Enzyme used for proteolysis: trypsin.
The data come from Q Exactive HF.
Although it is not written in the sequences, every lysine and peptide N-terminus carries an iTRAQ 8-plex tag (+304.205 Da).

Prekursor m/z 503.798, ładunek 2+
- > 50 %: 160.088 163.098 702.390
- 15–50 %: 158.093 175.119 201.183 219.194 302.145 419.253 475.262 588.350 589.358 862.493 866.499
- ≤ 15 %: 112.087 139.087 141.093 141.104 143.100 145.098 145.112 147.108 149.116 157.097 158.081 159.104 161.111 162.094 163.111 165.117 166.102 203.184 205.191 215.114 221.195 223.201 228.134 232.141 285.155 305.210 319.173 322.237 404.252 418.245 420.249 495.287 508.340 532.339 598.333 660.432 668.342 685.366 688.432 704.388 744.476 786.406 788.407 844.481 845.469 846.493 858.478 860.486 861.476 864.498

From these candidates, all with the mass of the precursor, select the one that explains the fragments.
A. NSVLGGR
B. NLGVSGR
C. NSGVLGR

Answer: B

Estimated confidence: 99%
Ion assignments:
R-NH3 immonium 112.09
y1-NH3 158.09
y1 175.12
y2-NH3 215.11
y2 232.14
y3-NH3 302.15
y3 319.17
y4 418.25
b1 419.25
y5 475.26
prec-NH3²⁺ 495.29
b2 532.34
y6 588.35
b3 589.36
a4 660.43
b4 688.43